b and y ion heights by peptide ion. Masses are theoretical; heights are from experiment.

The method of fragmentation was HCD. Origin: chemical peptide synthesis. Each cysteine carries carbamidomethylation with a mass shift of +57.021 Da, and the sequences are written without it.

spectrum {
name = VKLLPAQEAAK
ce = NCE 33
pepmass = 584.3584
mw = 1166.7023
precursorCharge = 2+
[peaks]
147.113;6 y1
218.150;3 y2
228.171;25 b2
289.187;5 y3
341.255;18 b3
357.693;3 y7++
414.235;1 y8++
418.230;5 y4
454.339;10 b4
534.824;14 y10++
546.288;4 y5
617.325;4 y6
622.429;1 b6
714.378;100 y7
750.487;1 b7
827.462;29 y8
879.530;1 b8
940.546;39 y9
950.567;2 b9
1021.604;1 b10
1068.641;1 y10
}

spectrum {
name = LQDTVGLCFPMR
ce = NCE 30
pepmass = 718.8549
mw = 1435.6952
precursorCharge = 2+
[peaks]
175.119;19 y1
242.150;32 b2
357.177;13 b3
403.212;19 y3
458.225;6 b4
550.281;18 y4
710.311;25 y5
823.395;17 y6
880.417;100 y7
979.485;37 y8
1080.533;33 y9
1195.560;92 y10
}

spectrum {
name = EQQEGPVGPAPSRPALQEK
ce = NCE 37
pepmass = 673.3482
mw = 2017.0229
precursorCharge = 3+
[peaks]
147.113;25 y1
258.108;56 b2
276.155;22 y2
386.167;5 b3
404.214;8 y3
513.291;41 y9++
517.298;6 y4
548.809;8 y10++
572.231;2 b5
588.335;3 y5
597.336;35 y11++
625.846;100 y12++
675.380;11 y13++
685.388;12 y6
723.907;23 y14++
752.418;35 y15++
807.915;6 b16++
816.939;8 y16++
841.489;3 y7
880.968;2 y17++
928.521;3 y8
1025.574;53 y9
1096.611;9 y10
1193.664;33 y11
1250.685;52 y12
1349.754;8 y13
}

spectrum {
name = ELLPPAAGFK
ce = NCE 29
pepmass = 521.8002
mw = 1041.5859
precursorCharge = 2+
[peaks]
147.113;1 y1
243.134;38 b2
294.181;1 y2
295.668;3 y6++
344.195;72 y7++
351.203;2 y3
356.218;3 b3
400.737;4 y8++
422.240;2 y4
493.277;2 y5
590.330;23 y6
687.382;100 y7
800.466;15 y8
}

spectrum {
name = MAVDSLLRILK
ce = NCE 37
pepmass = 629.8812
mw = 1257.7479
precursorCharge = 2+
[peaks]
147.113;18 y1
203.085;100 b2
260.197;8 y2
302.153;9 b3
373.281;4 y3
378.279;1 y6++
417.180;4 b4
421.795;6 y7++
443.744;6 b8++
479.308;5 y8++
504.212;1 b5
528.842;10 y9++
529.382;9 y4
564.361;7 y10++
617.296;1 b6
642.466;23 y5
730.380;1 b7
755.550;15 y6
842.582;64 y7
886.482;15 b8
957.609;94 y8
999.566;10 b9
1056.678;46 y9
1112.650;6 b10
1127.715;23 y10
}

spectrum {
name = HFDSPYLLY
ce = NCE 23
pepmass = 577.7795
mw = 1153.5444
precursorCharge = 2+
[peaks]
182.081;24 y1
285.135;1 b2
292.627;2 b5++
295.165;26 y2
374.158;6 b6++
400.162;1 b3
408.249;1 y3
430.701;32 b7++
487.243;11 b8++
584.246;1 b5
668.365;1 y5
747.310;35 b6
860.394;100 b7
973.478;30 b8
}

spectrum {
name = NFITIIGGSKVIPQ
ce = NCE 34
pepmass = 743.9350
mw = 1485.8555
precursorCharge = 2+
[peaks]
147.076;17 y1
244.129;100 y2
262.119;25 b2
357.213;4 y3
375.203;20 b3
456.282;1 y4
476.250;11 b4
506.314;1 y10++
584.377;1 y5
589.334;4 b5
671.409;1 y6
702.419;2 b6
728.430;2 y7
759.440;1 b7
785.452;4 y8
816.461;1 b8
898.536;3 y9
903.493;1 b9
1011.620;1 y10
1031.588;1 b10
1112.667;5 y11
1130.657;10 b11
1225.751;1 y12
1243.741;7 b12
}

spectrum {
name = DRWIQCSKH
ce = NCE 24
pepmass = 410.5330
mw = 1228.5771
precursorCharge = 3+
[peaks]
156.077;65 y1
229.611;8 b3++
266.121;11 y4++
284.172;6 y2
286.153;2 b4++
330.150;7 y5++
350.182;10 b5++
371.204;23 y3
386.692;4 y6++
458.215;74 b3
479.732;4 y7++
531.234;80 y4
571.299;100 b4
659.293;21 y5
699.357;21 b5
859.388;3 b6
946.420;4 b7
}

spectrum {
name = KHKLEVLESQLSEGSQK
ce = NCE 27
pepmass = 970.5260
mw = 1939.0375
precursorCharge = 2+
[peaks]
266.161;32 b2
275.171;8 y2
362.203;6 y3
394.256;10 b3
419.225;21 y4
507.340;15 b4
548.267;10 y5
635.299;19 y6
636.383;10 b5
735.451;21 b6
748.384;10 y7
837.949;28 y15++
848.535;19 b7
897.473;24 b16++
906.479;100 y16++
963.474;24 y9
977.578;15 b8
1064.610;5 b9
1092.517;23 y10
1192.668;7 b10
1205.601;27 y11
1304.669;28 y12
1305.753;15 b11
1433.712;21 y13
1521.827;8 b13
1546.796;28 y14
1578.849;6 b14
1665.881;5 b15
1674.891;17 y15
}

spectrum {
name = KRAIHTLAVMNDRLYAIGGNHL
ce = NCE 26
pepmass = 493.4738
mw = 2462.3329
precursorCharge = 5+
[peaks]
132.102;3 y1
220.616;2 y4++
249.127;10 y5++
269.161;10 y2
303.695;3 b5++
305.669;7 y6++
354.219;5 b6++
383.204;5 y3
410.761;15 b7++
422.719;1 y8++
440.225;10 y4
446.280;23 b8++
495.814;23 b9++
497.247;100 y5
502.949;10 b13+++
540.644;35 b14+++
561.334;6 b10++
594.998;53 b15+++
606.383;3 b5
610.331;9 y6
614.825;1 y11++
618.677;91 b16+++
671.847;4 y12++
675.869;1 b12++
681.368;2 y7
707.431;1 b6
737.367;1 y13++
753.920;2 b13++
810.462;11 b14++
891.993;7 b15++
927.512;7 b16++
}

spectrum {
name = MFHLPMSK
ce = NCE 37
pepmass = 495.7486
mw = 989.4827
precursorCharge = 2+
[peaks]
147.113;49 y1
234.145;46 y2
356.694;29 y6++
365.185;11 y3
416.175;51 b3
430.228;7 y7++
462.238;100 y4
529.259;9 b4
575.322;29 y5
626.312;4 b5
859.449;2 y7
}

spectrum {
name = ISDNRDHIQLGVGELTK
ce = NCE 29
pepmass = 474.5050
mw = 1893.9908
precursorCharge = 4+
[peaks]
147.113;38 y1
201.123;8 b2
248.160;26 y2
274.158;3 y5++
316.150;2 b3
323.692;2 y6++
360.512;14 b9+++
361.245;28 y3
417.214;6 b11+++
419.694;30 b7++
450.237;3 b12+++
469.244;4 b13+++
476.236;18 b8++
490.287;11 y4
527.290;16 y14+++
540.265;98 b9++
547.309;87 y5
565.632;6 y15+++
583.636;3 b16+++
586.294;2 b5
594.643;94 y16+++
596.807;17 b10++
625.318;100 b11++
646.377;17 y6
674.852;6 b12++
701.321;3 b6
703.398;43 y7
767.884;7 b14++
816.483;19 y8
838.380;20 b7
944.541;7 y9
951.464;9 b8
}